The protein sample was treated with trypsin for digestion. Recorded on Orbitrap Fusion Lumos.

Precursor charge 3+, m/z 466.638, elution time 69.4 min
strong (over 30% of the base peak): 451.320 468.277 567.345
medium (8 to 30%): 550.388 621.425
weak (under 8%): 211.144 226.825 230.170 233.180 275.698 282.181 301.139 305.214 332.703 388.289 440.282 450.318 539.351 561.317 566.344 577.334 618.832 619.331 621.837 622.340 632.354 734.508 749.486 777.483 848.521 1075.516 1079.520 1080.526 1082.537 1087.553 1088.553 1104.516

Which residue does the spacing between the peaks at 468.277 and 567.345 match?
The residue matching the gap of 99.068 is valine (V), residue mass 99.068.

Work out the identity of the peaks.
* 211.144 = int. PI
* 275.698 = y2^2
* 282.181 = int. PIA
* 305.214 = whole tag
* 440.282 = a1
* 451.320 = y1
* 468.277 = b1
* 539.351 = a2
* 550.388 = y2
* 567.345 = b2
* 621.425 = y3
* 734.508 = y4
* 749.486 = a4
* 777.483 = b4
* 848.521 = b5

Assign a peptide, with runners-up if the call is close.
(tmtpro)-YVPIAVK(tmtpro) 99%

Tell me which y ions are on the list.
y1, y2, y3 and y4.

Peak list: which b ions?
b1, b2, b4 and b5.